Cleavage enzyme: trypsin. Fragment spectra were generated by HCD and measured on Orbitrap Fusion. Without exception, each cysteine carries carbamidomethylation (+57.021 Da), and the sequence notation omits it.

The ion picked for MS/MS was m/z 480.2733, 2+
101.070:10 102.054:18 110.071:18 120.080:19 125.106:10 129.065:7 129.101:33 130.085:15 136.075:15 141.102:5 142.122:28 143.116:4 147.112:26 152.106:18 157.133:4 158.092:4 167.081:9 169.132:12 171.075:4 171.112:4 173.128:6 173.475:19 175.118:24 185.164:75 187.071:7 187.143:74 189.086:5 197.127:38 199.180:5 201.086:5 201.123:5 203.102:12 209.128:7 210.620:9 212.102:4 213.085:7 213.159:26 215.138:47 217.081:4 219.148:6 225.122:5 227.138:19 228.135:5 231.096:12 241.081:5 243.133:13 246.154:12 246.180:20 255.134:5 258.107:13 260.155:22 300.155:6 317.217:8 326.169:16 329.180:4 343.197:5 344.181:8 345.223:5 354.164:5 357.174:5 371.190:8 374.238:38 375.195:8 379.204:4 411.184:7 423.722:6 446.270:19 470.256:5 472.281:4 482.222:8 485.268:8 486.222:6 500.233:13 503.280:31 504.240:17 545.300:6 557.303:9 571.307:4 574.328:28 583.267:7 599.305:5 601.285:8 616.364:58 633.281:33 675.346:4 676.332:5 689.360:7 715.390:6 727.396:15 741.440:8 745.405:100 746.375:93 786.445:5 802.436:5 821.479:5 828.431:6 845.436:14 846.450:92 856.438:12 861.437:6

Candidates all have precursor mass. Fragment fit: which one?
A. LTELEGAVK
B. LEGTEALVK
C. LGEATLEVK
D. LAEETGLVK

(A)
Counting the matched b and y ions gives 10 for A, 6 for B, 6 for C and 4 for D.

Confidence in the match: near certain, 99%
Interpreted peaks:
mz,ion
147.112,y1 +K
246.180,y2 +V
317.217,y3 +A
374.238,y4 +G
503.280,y5 +E
616.364,y6 +L
745.405,y7 +E
846.450,y8 +T
215.138,b2 +LT
344.181,b3 +E
129.101,y1-H2O
130.085,y1-NH3
485.268,y5-H2O
727.396,y7-H2O
197.127,b2-H2O
326.169,b3-H2O
187.143,a2
228.135,int. GAV
258.107,int. EGA
300.155,int. LEG
357.174,int. EGAV
371.190,int. LEGA
102.054,imm E